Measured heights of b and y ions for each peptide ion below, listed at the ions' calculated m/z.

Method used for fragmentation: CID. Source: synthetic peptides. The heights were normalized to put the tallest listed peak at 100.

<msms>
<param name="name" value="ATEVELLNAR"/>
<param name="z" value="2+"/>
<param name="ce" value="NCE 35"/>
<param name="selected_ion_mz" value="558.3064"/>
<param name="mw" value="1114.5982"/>
<Mz>360.20 715.41 473.28 756.41 586.37 643.33 814.48 530.25 401.20 943.52 472.26 246.16 302.13 870.46 941.49 522.79 173.09 175.12 358.21</Mz>
<y>100.0 94.0 82.0 67.0 58.0 46.0 46.0 34.0 33.0 25.0 22.0 16.0 16.0 14.0 8.0 6.0 4.0 4.0 2.0</y>
<label>"y3" "y6" "y4" "b7" "y5" "b6" "y7" "b5" "b4" "y8" "y8^2+" "y2" "b3" "b8" "b9" "y9^2+" "b2" "y1" "y6^2+"</label>
</msms>

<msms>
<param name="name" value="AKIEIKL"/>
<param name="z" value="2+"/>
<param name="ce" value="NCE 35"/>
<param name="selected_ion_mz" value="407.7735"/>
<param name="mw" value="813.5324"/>
<Mz>615.41 373.28 200.14 555.35 502.32 683.45 372.25 442.27 260.20 313.22 132.10 342.23 278.18</Mz>
<y>100.0 33.3 31.7 26.7 21.7 20.0 16.7 15.0 13.3 11.7 8.3 6.7 3.3</y>
<label>"y5" "y3" "b2" "b5" "y4" "b6" "y6^2+" "b4" "y2" "b3" "y1" "b6^2+" "b5^2+"</label>
</msms>

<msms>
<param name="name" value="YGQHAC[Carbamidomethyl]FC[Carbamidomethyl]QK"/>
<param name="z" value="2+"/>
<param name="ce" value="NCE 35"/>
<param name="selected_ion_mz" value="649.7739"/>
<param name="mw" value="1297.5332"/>
<Mz>813.34 950.40 742.30 557.25 568.24 475.70 582.27 486.21 435.20 1152.43 864.35 1024.38 576.72 717.28 539.73 275.17 432.68 279.13 512.69 221.09 349.15 1135.48</Mz>
<y>100.0 77.6 73.7 55.3 38.2 35.5 31.6 27.6 26.3 26.3 22.4 21.1 18.4 14.5 11.8 9.2 9.2 7.9 7.9 6.6 6.6 3.9</y>
<label>"y6" "y7" "y5" "b5" "y9^2+" "y7^2+" "y4" "b4" "y3" "b9" "b7" "b8" "b9^2+" "b6" "y8^2+" "y2" "b7^2+" "b5^2+" "b8^2+" "b2" "b3" "y9"</label>
</msms>

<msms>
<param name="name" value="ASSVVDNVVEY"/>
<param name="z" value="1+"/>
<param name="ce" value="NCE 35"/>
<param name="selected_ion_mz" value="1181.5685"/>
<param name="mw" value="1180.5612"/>
<Mz>1000.49 772.38 871.45 738.33 837.40 623.30 673.32 559.27 936.47 410.19 1023.50 444.25</Mz>
<y>100.0 59.0 49.0 9.0 9.0 6.0 6.0 4.0 4.0 3.0 3.0 2.0</y>
<label>"b10" "b8" "b9" "y6" "y7" "y5" "b7" "b6" "y8" "y3" "y9" "b5"</label>
</msms>

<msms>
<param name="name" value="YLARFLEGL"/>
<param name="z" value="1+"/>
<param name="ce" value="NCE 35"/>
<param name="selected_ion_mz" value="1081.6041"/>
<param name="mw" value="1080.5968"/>
<Mz>893.49 504.29 950.51 764.45 805.46 651.36 734.42 918.54 348.19</Mz>
<y>100.0 15.0 11.0 10.0 8.0 5.0 5.0 2.0 1.0</y>
<label>"b7" "b4" "b8" "b6" "y7" "b5" "y6" "y8" "b3"</label>
</msms>

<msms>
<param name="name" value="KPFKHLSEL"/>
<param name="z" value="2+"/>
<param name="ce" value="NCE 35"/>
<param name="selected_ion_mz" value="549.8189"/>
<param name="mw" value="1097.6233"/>
<Mz>484.27 485.77 970.54 419.75 598.32 751.46 873.48 501.32 726.41 838.49 437.25 226.15 461.26 348.18 373.22 638.38 261.14 376.23 251.16 967.54</Mz>
<y>100.0 38.0 38.0 19.0 18.0 17.0 13.0 12.0 10.0 10.0 7.0 6.0 6.0 5.0 5.0 5.0 4.0 4.0 3.0 2.0</y>
<label>"b8^2+" "y8^2+" "y8" "b7^2+" "y5" "b6" "y7" "b4" "y6" "b7" "y7^2+" "b2" "y4" "y3" "b3" "b5" "y2" "b6^2+" "b4^2+" "b8"</label>
</msms>

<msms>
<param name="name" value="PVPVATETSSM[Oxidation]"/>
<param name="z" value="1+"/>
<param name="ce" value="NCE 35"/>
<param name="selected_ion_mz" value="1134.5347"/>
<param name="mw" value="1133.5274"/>
<Mz>938.41 795.42 969.49 882.46 694.38 742.29 671.26 565.33 464.29 393.25 441.16 570.21 1037.48</Mz>
<y>100.0 16.0 16.0 14.0 13.0 10.0 7.0 4.0 3.0 2.0 2.0 1.0 1.0</y>
<label>"y9" "b8" "b10" "b9" "b7" "y7" "y6" "b6" "b5" "b4" "y4" "y5" "y10"</label>
</msms>

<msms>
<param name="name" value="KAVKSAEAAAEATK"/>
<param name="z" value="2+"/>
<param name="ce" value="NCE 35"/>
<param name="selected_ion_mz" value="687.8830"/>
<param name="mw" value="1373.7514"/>
<Mz>948.46 623.84 1076.56 861.43 588.32 661.35 427.30 1056.57 790.39 1127.61 299.21 1175.63 319.20 538.78 856.49 927.53 519.28 590.31 614.83 714.41 1228.65 1246.66 785.45 448.24 564.31 248.16 585.37 428.75 514.33 528.79 464.27</Mz>
<y>100.0 46.0 34.0 32.0 23.0 21.0 19.0 18.0 17.0 16.0 12.0 12.0 10.0 10.0 10.0 10.0 9.0 9.0 9.0 9.0 9.0 9.0 8.0 7.0 6.0 5.0 5.0 3.0 3.0 3.0 1.0</y>
<label>"y10" "y13^2+" "y11" "y9" "y12^2+" "y7" "b4" "b11" "y8" "b12" "b3" "y12" "y3" "y11^2+" "b9" "b10" "y5" "y6" "b13^2+" "b7" "b13" "y13" "b8" "y4" "b12^2+" "y2" "b6" "b9^2+" "b5" "b11^2+" "b10^2+"</label>
</msms>

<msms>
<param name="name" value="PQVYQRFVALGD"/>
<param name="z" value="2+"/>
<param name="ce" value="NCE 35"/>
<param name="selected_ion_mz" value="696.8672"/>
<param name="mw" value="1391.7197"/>
<Mz>545.30 601.84 1018.55 630.35 777.43 616.31 1089.58 509.78 1068.55 621.32 1167.62 460.24 648.34 325.19 226.12 375.19 584.31 905.48 919.48 772.41 488.25 304.15 474.26 386.71 453.25 389.22 534.78 1202.67 1295.67</Mz>
<y>100.0 76.0 44.0 40.0 31.0 25.0 21.0 20.0 20.0 19.0 19.0 11.0 11.0 10.0 9.0 8.0 8.0 8.0 8.0 7.0 5.0 4.0 4.0 3.0 3.0 1.0 1.0 1.0 1.0</y>
<label>"b9^2+" "b10^2+" "b8" "b11^2+" "y7" "b5" "b9" "b8^2+" "y9" "y6" "y10" "b7^2+" "y11^2+" "b3" "b2" "y4" "y10^2+" "y8" "b7" "b6" "b4" "y3" "y5" "b6^2+" "y8^2+" "y7^2+" "y9^2+" "b10" "y11"</label>
</msms>